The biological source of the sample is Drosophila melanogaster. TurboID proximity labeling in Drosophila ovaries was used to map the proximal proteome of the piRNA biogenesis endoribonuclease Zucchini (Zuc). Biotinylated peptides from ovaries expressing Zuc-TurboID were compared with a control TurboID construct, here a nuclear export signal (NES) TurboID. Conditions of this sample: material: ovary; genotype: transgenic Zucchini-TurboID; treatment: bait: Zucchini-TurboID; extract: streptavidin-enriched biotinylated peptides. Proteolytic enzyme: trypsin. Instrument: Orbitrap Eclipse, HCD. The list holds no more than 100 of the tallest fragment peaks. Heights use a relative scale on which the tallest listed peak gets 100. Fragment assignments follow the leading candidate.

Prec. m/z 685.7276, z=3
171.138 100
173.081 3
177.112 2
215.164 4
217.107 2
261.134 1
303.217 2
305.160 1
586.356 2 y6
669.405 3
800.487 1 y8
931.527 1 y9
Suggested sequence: TQAGWLLIGAIMTLGSPVVK (confidence 0.60); else something unlisted (confidence 0.40)
Observed mass: 2054.161 Da